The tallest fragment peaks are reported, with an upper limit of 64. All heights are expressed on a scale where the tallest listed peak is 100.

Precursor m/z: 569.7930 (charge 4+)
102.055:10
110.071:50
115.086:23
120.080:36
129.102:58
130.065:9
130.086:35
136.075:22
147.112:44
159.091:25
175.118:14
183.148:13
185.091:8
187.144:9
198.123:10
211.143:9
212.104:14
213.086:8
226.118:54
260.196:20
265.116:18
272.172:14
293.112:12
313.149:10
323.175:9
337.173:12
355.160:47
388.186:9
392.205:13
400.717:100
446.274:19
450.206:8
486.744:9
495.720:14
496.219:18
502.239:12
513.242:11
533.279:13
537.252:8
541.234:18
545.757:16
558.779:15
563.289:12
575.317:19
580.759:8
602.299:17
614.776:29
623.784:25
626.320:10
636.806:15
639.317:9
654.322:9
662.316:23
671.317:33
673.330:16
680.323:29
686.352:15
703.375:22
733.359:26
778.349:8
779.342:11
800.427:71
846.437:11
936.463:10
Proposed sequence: IPNTHLVM(+15.99)HGSSSVPQEWLK, 99%
Modifications: oxidation on M8 | Chemical formula: C101H158N28O30S | Precursor error: +0.4 ppm | Backbone bonds with an ion: 10 of 19 | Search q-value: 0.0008 | Neutral mass: 2275.143 Da | Stretches of unproven order: I1-P2, N3-H5, L6-G10, S12-V14
Annotated peaks:
immonium E	102.055
immonium H	110.071
y1-H2O	129.102
y1-NH3	130.086
y1	147.112
immonium W	159.091
a2	183.148
internal-PQ-CO	198.123
b2	211.143
internal-PN	212.104
internal-PQ	226.118
y2	260.196
internal-PNT	313.149
internal-PQE	355.160
y6-NH3 2+	392.205
y6 2+	400.717
y3	446.274
internal-PNTH	450.206
b10 2+	558.779
b5	563.289
y4	575.317
b11 2+	602.299
b12-H2O 2+	636.806
internal-PQEWL	654.322
b13-H2O 2+	680.323
y5-NH3	686.352
y5	703.375
y6	800.427

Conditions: Digestion protease: trypsin. For these measurements the instrument was Q Exactive and fragmentation was done by HCD.